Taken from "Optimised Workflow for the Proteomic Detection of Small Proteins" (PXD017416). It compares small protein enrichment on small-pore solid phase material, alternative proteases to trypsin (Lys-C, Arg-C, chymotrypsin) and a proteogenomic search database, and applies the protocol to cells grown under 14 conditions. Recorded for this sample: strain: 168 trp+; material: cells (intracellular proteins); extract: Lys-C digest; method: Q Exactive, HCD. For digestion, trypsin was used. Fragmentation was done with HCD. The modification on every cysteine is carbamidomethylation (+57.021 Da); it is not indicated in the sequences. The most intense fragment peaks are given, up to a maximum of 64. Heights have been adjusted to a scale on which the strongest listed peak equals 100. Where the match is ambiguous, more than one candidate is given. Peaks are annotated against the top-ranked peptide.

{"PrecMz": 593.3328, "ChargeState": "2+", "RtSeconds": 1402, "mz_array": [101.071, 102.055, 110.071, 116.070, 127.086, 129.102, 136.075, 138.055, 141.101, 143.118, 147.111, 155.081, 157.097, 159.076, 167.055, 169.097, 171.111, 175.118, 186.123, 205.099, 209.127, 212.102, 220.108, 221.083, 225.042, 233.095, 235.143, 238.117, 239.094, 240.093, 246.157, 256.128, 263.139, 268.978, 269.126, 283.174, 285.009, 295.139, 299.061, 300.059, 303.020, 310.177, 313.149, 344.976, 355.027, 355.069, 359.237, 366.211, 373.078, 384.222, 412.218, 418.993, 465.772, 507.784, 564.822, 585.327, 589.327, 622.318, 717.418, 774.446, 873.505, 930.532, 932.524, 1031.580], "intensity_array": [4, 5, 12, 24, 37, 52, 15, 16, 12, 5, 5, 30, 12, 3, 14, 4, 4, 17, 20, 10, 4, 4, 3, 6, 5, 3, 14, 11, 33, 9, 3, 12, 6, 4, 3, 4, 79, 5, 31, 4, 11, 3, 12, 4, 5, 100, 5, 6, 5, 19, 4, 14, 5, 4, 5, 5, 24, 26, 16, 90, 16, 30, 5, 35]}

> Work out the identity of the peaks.
175.118 y1 +R, 246.157 y2 +A, 359.237 y3 +I, 589.327 y5 +TE, 717.418 y6 +K, 774.446 y7 +G, 873.505 y8 +V, 930.532 y9 +G, 465.772 y9(2+), 1031.580 y10 +T, 564.822 y11(2+) +P, 155.081 b2 +GP, 256.128 b3 +T, 313.149 b4 +G, 412.218 b5 +V, 507.784 y10-17(2+), 238.117 b3-18, 295.139 b4-18, 127.086 a2, 384.222 a5, 102.055 E immonium

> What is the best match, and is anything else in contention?
1. GPTGVGKTEIAR, 99%